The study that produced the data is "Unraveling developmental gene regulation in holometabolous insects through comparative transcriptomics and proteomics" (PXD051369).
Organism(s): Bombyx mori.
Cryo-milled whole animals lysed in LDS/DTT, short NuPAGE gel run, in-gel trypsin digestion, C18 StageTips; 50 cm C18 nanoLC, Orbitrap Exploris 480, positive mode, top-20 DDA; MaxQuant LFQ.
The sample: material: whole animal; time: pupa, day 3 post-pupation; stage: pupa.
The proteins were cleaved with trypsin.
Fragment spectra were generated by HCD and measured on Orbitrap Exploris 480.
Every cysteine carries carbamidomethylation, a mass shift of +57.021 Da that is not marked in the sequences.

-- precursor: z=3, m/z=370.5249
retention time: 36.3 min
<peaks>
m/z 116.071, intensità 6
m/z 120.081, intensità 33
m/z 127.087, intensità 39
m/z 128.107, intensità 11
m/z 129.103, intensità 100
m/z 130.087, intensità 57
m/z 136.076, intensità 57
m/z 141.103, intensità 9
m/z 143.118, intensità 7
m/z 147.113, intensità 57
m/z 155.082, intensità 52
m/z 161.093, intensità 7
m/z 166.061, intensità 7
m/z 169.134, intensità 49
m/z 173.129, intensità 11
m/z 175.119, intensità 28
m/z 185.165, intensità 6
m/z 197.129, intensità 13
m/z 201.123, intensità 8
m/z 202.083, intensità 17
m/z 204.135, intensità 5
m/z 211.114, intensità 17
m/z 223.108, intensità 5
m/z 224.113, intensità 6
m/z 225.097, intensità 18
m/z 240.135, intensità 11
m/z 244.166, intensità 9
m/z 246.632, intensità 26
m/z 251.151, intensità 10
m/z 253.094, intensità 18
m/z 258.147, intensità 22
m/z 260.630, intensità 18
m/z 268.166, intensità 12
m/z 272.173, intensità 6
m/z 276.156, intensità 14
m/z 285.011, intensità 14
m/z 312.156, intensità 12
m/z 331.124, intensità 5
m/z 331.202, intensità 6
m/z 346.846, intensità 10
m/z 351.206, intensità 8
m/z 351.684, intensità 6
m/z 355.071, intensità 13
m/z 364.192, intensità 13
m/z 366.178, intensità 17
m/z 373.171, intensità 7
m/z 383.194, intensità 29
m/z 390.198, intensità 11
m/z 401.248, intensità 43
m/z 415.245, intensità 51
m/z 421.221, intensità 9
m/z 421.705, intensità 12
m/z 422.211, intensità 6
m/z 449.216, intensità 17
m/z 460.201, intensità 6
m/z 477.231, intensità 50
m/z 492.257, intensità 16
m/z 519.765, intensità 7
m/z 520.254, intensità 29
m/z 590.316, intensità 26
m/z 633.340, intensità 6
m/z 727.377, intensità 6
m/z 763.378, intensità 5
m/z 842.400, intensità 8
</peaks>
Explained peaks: 147.113 y1, 276.156 y2, 390.198 y3, 477.231 y4, 590.316 y5, 727.377 y6, 364.192 y6++, 842.400 y7, 421.705 y7++, 155.082 b2, 268.166 b3, 383.194 b4, 520.254 b5, 260.630 b5++, 633.340 b6, 129.103 y1-H2O, 130.087 y1-NH3, 258.147 y2-H2O, 373.171 y3-NH3, 460.201 y4-NH3, 351.684 b7-H2O++, 127.087 a2, 492.257 a5, 331.124 internal SNE, 366.178 internal LDH
Proposed peptide: [+26.0157]-AGLDHLSNEK, moderate
Observed mass: 1108.553 Da